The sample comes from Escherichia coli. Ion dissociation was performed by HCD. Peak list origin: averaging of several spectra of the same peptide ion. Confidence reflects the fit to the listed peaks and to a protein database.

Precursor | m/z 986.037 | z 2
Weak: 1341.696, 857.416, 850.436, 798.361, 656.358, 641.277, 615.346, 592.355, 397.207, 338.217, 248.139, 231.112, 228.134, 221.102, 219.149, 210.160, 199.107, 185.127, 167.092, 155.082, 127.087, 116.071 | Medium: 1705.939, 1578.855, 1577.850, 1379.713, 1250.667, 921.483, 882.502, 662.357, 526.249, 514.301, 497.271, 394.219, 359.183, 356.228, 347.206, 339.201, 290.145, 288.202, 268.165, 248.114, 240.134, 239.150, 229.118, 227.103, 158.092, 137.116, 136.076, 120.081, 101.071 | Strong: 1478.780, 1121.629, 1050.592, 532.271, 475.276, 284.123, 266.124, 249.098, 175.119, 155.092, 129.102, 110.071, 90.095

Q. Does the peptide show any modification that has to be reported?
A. No, none.

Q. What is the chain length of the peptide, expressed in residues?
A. It contains 18 residues.

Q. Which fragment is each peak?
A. 175.119 -> y1; 288.202 -> y2; 514.301 -> y4; 615.346 -> y5; 882.502 -> y8; 1050.592 -> y10; 1121.629 -> y11; 1250.667 -> y12; 1379.713 -> y13; 1478.780 -> y14; 1577.850 -> y15; 1705.939 -> y16; 266.124 -> b2; 394.219 -> b3; 592.355 -> b5; 850.436 -> b7; 921.483 -> b8; 158.092 -> y1-17; 497.271 -> y4-17; 248.114 -> b2-18; 249.098 -> b2-17; 475.276 -> b4-18; 127.087 -> PG-28 internal; 155.082 -> PG internal; 199.107 -> TP internal; 227.103 -> PE internal; 229.118 -> VE internal; 240.134 -> APA internal; 268.165 -> PGI internal; 339.201 -> APGI internal; 356.228 -> QKV internal; 101.071 -> imm Q; 110.071 -> imm H; 1578.855 -> y15+i

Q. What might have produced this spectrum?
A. {"HQKVVEEAPAPGITPELR": "almost certain, 99%"}

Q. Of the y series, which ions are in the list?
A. y1, y2, y4, y5, y8, y10, y11, y12, y13, y14, y15 and y16.

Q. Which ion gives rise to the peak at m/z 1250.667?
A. You are looking at y12 at m/z 1250.667, which corresponds to the last 12 residues (EAPAPGITPELR), charge 1+.

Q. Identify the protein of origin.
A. Biotin carboxylase (accC, P24182), residues 236 to 253.